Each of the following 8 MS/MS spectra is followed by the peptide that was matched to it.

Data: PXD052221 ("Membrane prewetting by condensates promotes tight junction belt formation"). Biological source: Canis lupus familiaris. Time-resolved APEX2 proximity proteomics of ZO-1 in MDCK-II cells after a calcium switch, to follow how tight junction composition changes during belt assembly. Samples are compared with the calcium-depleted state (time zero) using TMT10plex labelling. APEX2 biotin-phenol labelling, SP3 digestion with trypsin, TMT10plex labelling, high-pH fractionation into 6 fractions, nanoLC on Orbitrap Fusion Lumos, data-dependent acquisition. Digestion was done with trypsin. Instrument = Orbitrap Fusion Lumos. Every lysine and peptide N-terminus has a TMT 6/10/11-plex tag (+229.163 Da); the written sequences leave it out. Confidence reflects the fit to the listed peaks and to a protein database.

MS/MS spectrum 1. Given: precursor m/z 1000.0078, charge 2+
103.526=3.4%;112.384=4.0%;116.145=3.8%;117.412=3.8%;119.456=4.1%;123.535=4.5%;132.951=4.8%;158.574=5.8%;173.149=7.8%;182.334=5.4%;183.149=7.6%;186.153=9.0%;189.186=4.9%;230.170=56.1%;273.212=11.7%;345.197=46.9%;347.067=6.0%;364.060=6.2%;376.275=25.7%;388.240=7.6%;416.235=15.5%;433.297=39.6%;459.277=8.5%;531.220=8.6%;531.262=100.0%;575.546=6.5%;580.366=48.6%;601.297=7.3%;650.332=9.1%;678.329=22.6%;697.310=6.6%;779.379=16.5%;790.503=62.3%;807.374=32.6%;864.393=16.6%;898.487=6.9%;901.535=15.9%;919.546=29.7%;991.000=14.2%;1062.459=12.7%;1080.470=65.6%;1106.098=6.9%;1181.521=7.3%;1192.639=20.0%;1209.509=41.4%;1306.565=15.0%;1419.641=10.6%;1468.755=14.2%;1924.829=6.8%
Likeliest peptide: DADFEGTDEPIFGK
Estimated confidence: 99%
Other contenders: none
Labelled peaks: 230.170 tag ion; 345.197 b1+; 376.275 y1+; 388.240 a2+; 416.235 b2+; 433.297 y2+; 531.262 b3+; 580.366 y3+; 650.332 a4+; 678.329 b4+; 779.379 a5+; 790.503 y5+; 807.374 b5+; 864.393 b6+; 901.535 y6-H2O+; 919.546 y6+; 991.000 precursor-H2O++; 1062.459 b8-H2O+; 1080.470 b8+; 1181.521 a9+; 1192.639 y9+; 1209.509 b9+; 1306.565 b10+; 1419.641 b11+; 1468.755 y11+

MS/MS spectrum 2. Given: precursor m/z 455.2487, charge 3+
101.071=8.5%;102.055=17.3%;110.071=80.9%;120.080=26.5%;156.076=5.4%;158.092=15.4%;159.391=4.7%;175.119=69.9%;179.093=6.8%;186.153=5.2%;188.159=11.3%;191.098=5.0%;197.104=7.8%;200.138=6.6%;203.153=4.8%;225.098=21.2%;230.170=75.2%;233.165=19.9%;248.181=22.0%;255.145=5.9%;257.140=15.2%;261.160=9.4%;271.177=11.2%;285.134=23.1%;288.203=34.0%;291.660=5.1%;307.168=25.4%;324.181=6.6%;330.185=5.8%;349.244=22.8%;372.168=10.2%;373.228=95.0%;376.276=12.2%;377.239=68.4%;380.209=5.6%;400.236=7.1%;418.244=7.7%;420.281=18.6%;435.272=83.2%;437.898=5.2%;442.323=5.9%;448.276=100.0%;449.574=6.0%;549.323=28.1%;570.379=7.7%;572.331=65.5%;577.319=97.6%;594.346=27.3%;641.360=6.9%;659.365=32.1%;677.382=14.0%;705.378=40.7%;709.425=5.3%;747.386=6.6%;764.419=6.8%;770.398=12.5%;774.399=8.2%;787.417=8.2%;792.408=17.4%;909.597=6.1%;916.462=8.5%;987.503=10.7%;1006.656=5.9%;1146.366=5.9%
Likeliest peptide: FAEQSHFLR
Estimated confidence: 99%
Other contenders: none
Labelled peaks: 101.071 Imm-Q; 102.055 Imm-E; 110.071 Imm-H; 120.080 Imm-F; 158.092 y1-NH3+; 175.119 y1+; 197.104 internal-SH-CO; 225.098 internal-SH; 230.170 tag ion; 233.165 internal-FL-CO; 257.140 internal-HF-CO; 261.160 internal-FL; 271.177 y2-NH3+; 285.134 internal-HF; 288.203 y2+; 330.185 y5++; 349.244 a1+; 372.168 internal-SHF; 377.239 b1+; 418.244 y3-NH3+; 420.281 a2+; 435.272 y3+; 448.276 b2+; 449.574 precursor-NH3+++; 549.323 a3+; 572.331 y4+; 577.319 b3+; 659.365 y5+; 677.382 a4+; 705.378 b4+; 764.419 a5+; 770.398 y6-NH3+; 774.399 b5-H2O+; 787.417 y6+; 792.408 b5+; 916.462 y7+; 987.503 y8+

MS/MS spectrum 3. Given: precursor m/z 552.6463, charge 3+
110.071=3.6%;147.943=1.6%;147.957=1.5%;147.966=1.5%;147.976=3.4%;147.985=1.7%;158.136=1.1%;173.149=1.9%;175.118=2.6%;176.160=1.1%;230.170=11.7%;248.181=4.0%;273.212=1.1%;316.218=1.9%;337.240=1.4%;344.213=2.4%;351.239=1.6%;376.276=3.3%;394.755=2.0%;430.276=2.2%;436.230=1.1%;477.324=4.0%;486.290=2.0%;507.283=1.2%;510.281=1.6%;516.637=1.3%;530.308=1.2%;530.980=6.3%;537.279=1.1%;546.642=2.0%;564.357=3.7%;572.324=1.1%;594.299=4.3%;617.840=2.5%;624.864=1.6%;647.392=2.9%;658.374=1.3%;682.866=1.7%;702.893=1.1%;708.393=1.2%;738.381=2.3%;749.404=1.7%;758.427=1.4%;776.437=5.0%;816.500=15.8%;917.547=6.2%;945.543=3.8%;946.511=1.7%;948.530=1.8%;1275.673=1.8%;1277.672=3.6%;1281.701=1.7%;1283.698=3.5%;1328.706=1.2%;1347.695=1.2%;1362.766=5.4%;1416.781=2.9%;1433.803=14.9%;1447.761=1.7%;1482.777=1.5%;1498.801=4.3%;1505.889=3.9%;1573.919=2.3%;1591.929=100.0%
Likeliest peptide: NKDEM(+15.99)STK
Estimated confidence: 90%
Other contenders: none
Labelled peaks: 230.170 tag ion; 316.218 a1+; 344.213 b1+; 351.239 b2++; 376.276 y1+; 477.324 y2+; 546.642 precursor-H2O+++; 564.357 y3+; 647.392 y4-CH4SO+; 776.437 y5-CH4SO+; 816.500 b3+; 917.547 a4+; 945.543 b4+

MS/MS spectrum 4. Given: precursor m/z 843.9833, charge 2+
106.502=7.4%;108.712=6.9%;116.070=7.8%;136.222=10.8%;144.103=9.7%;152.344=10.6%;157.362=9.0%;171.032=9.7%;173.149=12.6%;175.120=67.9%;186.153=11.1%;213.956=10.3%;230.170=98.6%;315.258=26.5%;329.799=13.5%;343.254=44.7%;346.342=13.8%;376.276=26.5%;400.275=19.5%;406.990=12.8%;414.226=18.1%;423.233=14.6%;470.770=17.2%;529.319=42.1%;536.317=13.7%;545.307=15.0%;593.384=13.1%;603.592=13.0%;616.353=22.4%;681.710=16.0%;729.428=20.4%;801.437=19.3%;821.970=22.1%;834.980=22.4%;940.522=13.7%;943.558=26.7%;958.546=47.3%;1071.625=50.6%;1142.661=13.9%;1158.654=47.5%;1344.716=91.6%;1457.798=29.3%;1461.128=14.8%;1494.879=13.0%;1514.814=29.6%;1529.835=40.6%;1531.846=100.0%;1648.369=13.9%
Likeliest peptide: LGESQTLLAAAVER
Estimated confidence: 99%
Other contenders: none
Labelled peaks: 175.120 y1+; 230.170 tag ion; 315.258 a1+; 343.254 b1+; 400.275 b2+; 529.319 b3+; 536.317 y10++; 545.307 y5+; 616.353 b4+; 729.428 y7+; 834.980 precursor-H2O++; 940.522 b7-H2O+; 943.558 y9+; 958.546 b7+; 1071.625 b8+; 1142.661 b9+; 1158.654 y11+; 1344.716 y13+

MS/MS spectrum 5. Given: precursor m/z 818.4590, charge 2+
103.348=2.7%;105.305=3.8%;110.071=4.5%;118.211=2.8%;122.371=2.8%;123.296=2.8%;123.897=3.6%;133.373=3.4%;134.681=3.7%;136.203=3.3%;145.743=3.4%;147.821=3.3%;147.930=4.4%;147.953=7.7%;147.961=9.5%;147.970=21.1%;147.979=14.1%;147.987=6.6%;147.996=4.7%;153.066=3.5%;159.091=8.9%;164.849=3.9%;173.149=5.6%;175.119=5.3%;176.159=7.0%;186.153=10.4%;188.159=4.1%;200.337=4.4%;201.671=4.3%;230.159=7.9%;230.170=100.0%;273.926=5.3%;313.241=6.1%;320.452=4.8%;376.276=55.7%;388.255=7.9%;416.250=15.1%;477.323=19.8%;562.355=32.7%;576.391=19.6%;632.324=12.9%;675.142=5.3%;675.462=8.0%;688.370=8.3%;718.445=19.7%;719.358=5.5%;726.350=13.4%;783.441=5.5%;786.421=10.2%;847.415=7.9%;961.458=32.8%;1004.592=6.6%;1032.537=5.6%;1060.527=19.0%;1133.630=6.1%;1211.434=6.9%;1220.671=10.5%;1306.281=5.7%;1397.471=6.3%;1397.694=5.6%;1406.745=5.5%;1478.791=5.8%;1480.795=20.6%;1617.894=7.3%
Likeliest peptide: WSESQNVVTK
Estimated confidence: 99%
Other contenders: none
Labelled peaks: 159.091 Imm-W; 230.170 tag ion; 376.276 y1+; 388.255 a1+; 416.250 b1+; 477.323 y2+; 576.391 y3+; 632.324 b3+; 675.462 y4+; 719.358 b4+; 847.415 b5+; 961.458 b6+; 1004.592 y7+; 1032.537 a7+; 1060.527 b7+; 1133.630 y8+; 1220.671 y9+

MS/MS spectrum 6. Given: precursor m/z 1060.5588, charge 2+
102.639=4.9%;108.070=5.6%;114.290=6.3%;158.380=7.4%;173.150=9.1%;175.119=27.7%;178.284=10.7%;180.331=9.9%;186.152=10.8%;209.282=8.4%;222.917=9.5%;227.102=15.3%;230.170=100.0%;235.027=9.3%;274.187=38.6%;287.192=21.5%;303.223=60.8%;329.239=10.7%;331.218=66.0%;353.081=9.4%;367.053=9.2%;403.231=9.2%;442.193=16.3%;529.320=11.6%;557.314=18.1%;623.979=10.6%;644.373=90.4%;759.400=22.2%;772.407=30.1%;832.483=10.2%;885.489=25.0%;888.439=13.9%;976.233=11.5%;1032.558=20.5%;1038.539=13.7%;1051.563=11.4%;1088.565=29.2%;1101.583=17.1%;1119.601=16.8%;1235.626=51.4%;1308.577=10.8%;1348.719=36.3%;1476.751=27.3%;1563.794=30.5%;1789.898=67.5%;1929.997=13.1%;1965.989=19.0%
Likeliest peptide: TPESQLFSIEDIQEVR
Estimated confidence: 99%
Other contenders: none
Labelled peaks: 175.119 y1+; 227.102 internal-PE; 230.170 tag ion; 274.187 y2+; 303.223 a1+; 331.218 b1+; 403.231 y3+; 442.193 internal-PESQ; 529.320 a3+; 557.314 b3+; 644.373 y5+; 759.400 y6+; 772.407 b5+; 885.489 b6+; 888.439 y7+; 1032.558 b7+; 1051.563 precursor-H2O++; 1088.565 y9+; 1101.583 b8-H2O+; 1119.601 b8+; 1235.626 y10+; 1348.719 y11+; 1476.751 b11+; 1563.794 y13+; 1789.898 y15+

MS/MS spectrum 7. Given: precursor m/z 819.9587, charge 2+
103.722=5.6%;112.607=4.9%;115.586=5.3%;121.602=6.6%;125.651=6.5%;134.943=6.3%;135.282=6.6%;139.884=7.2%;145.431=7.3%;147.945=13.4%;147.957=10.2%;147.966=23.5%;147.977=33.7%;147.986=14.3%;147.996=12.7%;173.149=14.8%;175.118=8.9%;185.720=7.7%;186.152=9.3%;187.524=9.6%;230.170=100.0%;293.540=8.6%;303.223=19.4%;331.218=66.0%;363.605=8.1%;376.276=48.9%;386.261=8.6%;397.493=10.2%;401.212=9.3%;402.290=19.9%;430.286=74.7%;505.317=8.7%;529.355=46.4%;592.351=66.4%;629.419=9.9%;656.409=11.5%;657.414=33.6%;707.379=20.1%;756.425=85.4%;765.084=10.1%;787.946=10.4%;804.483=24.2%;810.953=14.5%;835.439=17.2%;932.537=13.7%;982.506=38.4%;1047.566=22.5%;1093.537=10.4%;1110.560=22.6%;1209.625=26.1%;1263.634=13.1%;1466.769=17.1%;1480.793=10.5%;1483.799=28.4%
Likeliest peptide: TVVQFQDSEK
Estimated confidence: 99%
Other contenders: none
Labelled peaks: 230.170 tag ion; 303.223 a1+; 331.218 b1+; 376.276 y1+; 402.290 a2+; 430.286 b2+; 505.317 y2+; 529.355 b3+; 592.351 y3+; 629.419 a4+; 657.414 b4+; 707.379 y4+; 804.483 b5+; 810.953 precursor-H2O++; 835.439 y5+; 932.537 b6+; 982.506 y6+; 1047.566 b7+; 1093.537 y7-NH3+; 1110.560 y7+; 1209.625 y8+; 1263.634 b9+

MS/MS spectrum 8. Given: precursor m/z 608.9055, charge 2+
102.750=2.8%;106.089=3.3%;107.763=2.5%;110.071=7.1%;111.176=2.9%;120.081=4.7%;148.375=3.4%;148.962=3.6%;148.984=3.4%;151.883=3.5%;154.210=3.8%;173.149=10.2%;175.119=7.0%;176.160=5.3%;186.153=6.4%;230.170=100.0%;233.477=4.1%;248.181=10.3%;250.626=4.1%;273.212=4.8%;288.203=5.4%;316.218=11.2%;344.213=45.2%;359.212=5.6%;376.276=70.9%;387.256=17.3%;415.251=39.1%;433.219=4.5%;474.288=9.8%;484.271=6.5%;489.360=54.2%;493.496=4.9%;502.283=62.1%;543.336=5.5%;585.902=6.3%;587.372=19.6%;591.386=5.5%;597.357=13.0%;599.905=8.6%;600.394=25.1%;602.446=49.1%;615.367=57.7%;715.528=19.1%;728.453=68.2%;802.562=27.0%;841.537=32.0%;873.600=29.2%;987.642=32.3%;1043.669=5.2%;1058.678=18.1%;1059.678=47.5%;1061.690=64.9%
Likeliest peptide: NASILLK
Estimated confidence: 99%
Other contenders: none
Labelled peaks: 230.170 tag ion; 316.218 a1+; 344.213 b1+; 376.276 y1+; 387.256 a2+; 415.251 b2+; 474.288 a3+; 484.271 b3-H2O+; 489.360 y2+; 502.283 b3+; 587.372 a4+; 597.357 b4-H2O+; 599.905 precursor-H2O++; 600.394 precursor-NH3++; 602.446 y3+; 615.367 b4+; 715.528 y4+; 728.453 b5+; 802.562 y5+; 841.537 b6+; 873.600 y6+